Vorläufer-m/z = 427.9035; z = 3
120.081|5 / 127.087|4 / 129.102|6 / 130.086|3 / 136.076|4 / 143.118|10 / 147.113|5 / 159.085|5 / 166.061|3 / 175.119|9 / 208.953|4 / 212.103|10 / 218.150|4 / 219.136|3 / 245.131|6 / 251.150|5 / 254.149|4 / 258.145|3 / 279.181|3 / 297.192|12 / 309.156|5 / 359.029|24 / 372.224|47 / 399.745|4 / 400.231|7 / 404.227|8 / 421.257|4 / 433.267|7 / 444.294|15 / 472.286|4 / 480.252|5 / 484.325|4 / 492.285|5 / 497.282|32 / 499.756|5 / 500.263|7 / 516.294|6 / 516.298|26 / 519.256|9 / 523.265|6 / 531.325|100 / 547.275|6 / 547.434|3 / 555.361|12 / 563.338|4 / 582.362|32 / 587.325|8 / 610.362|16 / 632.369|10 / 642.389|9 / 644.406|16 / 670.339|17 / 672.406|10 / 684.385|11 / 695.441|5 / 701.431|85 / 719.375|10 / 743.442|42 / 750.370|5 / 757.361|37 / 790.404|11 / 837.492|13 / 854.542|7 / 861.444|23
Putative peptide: AVIHAATVDWAK
ID confidence: 90%
Modifications: none | Precursor error: +0.7 ppm | Matched intensity: 13% | Bond coverage: 8 of 11 | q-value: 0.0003 | Organism: Chlamydomonas reinhardtii | Stretches of unproven order: A1-I3, T7-V8
Peak assignments: 147.113 -> y(1)+ | 218.150 -> y(2)+ | 404.227 -> y(3)+ | 519.256 -> y(4)+ | 719.375 -> y(6)+ | 790.404 -> y(7)+ | 861.444 -> y(8)+ | 499.756 -> y(9)++ | 421.257 -> b(4)+ | 492.285 -> b(5)+ | 563.338 -> b(6)+ | 129.102 -> y(1)-H2O+ | 130.086 -> y(1)-NH3+ | 143.118 -> a(2)+

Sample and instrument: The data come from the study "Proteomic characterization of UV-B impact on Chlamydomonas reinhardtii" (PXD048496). This sample is of Chlamydomonas reinhardtii origin. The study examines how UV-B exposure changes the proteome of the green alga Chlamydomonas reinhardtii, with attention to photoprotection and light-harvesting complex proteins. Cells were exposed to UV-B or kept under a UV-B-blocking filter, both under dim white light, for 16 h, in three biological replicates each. Sample conditions: material: cells, membrane-enriched pellet; treatment: UV-B; time: 16 h; medium: High Salt Medium. enzyme=trypsin. Recorded on Q Exactive HF.